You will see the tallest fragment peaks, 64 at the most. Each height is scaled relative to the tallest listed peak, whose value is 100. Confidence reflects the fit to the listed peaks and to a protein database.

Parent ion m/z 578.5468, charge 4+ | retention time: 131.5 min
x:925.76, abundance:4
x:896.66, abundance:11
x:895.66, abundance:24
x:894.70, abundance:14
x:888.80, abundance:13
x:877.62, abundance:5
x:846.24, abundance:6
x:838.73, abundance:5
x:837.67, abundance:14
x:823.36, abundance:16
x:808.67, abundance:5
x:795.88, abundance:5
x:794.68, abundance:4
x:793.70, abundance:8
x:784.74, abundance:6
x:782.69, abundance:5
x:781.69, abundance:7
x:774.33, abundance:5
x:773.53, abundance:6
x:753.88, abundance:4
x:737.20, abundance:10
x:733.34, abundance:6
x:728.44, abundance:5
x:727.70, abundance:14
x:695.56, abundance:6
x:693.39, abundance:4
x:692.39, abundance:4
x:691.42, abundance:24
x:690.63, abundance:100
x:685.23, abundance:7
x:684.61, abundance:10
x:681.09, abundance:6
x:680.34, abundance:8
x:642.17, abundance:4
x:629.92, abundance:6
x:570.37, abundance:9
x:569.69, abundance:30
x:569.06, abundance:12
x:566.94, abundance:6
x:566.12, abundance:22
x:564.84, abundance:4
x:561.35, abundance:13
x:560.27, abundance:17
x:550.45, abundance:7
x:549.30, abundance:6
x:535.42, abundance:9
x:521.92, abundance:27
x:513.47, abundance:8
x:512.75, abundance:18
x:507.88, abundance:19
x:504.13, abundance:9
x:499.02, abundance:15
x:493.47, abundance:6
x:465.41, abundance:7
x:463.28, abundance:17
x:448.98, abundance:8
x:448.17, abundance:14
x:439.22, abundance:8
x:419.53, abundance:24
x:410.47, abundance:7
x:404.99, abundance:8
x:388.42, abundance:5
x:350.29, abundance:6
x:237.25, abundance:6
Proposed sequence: LQGAHLTSILSHEEQMFVNR at M+1 (confidence 0.80)
Measured neutral mass: 2310.158 Da (M+1 peak)
Ions assigned: y3 at 388.42, y4 at 535.42, y18+++ at 690.63, y11++ at 695.56, b15++ at 823.36, b16++ at 888.80

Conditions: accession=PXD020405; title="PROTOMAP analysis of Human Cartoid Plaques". This one is from Homo sapiens. Sample details: material: carotid atherosclerotic plaque tissue; clinical group: carotid atherosclerosis; method: SDS-PAGE in-gel tryptic digest, label-free LC-MS/MS; fraction: gel band 2. Protease for the digest: trypsin. Frag. method: CID. Fragments were measured at unit resolution, so match them within 0.5 m/z.